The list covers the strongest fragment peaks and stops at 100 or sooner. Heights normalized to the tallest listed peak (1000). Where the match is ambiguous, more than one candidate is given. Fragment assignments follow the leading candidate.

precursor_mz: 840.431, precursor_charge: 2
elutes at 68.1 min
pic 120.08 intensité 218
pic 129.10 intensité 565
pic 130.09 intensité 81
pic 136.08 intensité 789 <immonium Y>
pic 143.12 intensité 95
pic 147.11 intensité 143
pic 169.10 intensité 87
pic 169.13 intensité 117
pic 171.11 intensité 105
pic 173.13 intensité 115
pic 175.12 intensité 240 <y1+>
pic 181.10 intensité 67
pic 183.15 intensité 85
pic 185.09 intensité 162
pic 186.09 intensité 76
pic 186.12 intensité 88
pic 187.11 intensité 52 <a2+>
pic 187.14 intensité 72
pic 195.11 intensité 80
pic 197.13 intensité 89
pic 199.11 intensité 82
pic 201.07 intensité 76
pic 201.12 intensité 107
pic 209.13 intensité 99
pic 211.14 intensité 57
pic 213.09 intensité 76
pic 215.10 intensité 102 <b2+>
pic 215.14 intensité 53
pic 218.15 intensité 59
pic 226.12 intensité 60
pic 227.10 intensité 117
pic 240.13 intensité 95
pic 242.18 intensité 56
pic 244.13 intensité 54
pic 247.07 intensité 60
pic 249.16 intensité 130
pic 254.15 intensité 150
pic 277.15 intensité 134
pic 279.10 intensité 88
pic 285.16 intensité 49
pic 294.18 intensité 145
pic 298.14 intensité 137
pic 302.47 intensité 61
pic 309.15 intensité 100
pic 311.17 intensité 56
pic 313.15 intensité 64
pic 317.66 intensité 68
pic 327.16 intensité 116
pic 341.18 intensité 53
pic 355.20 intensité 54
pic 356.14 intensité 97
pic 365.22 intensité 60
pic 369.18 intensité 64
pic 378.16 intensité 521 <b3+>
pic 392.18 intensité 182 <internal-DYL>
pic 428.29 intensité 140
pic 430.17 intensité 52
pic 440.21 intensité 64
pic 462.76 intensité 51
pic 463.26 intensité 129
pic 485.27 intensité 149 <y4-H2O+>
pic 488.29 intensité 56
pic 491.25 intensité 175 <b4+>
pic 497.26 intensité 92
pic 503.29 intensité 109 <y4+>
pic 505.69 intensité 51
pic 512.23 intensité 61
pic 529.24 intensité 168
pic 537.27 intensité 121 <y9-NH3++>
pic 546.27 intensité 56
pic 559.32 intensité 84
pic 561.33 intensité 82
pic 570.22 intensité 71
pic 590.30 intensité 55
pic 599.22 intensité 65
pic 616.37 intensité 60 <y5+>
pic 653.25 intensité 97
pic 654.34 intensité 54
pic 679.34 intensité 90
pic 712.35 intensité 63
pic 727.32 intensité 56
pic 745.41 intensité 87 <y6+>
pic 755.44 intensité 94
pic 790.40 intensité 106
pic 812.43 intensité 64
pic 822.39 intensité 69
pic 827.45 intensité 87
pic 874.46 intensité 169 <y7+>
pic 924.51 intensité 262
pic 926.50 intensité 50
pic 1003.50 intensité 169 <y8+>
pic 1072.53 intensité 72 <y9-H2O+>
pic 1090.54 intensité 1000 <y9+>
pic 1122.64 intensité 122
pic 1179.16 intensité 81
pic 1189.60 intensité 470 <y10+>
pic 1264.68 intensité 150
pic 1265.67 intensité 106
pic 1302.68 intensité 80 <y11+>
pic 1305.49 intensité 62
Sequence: VDYLVSEEEINLTR
Estimated confidence: 99%
PTMs: none | Chemical formula: C73H118N18O27 | Theoretical neutral mass: 1678.8414 Da | Species: Rattus norvegicus | Order taken from the database: V1-D2, N11-T13

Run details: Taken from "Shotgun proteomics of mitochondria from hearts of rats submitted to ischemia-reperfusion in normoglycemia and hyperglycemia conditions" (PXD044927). Sampled organism(s): Rattus norvegicus. Sample conditions: material: cardiac mitochondria; treatment: ex vivo ischemia-reperfusion; medium: hyperglycemic Krebs-Henseleit buffer. Protein cleavage by trypsin. Analysis was carried out on Q Exactive HF.